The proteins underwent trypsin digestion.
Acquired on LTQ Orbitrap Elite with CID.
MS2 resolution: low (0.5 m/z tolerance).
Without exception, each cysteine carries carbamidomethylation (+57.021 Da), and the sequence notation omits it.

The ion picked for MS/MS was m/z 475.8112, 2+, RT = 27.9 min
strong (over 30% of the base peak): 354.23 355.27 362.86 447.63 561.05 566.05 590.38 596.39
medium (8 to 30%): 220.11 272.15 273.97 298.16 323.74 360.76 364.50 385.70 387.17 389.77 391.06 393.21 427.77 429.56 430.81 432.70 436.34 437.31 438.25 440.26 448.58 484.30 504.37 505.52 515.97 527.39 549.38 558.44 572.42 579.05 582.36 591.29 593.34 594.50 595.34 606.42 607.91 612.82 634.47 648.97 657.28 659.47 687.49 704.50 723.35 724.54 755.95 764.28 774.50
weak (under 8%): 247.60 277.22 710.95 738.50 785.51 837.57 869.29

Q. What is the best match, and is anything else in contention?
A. LIKPINPR, 95%

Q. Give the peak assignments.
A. 272.15 y2+ | 362.86 y6++ | 596.39 y5+ | 724.54 y6+ | 837.57 y7+

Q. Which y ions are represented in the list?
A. y2, y5, y6 and y7.

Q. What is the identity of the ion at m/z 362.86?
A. The signal at m/z 362.86 is annotated y6++: the last 6 residues (KPINPR), charge 2+.

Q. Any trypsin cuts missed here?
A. No site was missed.